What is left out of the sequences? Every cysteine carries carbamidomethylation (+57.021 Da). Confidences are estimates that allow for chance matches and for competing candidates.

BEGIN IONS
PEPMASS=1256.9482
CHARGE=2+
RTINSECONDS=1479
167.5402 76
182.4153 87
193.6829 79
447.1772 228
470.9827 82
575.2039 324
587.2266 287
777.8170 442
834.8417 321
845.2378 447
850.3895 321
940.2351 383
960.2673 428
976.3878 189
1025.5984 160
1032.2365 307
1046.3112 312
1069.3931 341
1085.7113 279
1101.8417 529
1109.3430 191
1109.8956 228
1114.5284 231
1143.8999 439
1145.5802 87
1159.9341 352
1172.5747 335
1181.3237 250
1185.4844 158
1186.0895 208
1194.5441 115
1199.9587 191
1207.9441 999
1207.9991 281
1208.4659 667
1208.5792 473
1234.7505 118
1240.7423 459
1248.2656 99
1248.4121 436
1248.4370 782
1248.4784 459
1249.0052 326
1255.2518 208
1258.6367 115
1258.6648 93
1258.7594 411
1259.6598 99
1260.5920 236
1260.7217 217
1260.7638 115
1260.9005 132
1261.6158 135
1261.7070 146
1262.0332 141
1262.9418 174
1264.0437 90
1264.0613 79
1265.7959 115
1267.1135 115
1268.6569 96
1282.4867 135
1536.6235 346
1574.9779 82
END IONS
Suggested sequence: FNDS(ph)EGDDTEETEDY(ph)RQFR, 50%; FNDS(ph)EGDDT(ph)EETEDYRQFR, 5%
Observed mass: 2511.882 Da
Assigned peaks under the best match: 575.2039 b5-H3PO4+ | 834.8417 y12++ | 845.2378 b7+ | 960.2673 b8+ | 976.3878 y15-H2O++ | 1207.9441 parent-H3PO4++ | 1248.4370 parent-NH3++ | 1536.6235 y11-NH3+

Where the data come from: The biological material was derived from Homo sapiens. Conditions of this sample: strain: HEK293T; material: cell lysate; extract: TiO2 phosphopeptide enrichment. Proteolytic enzyme: trypsin.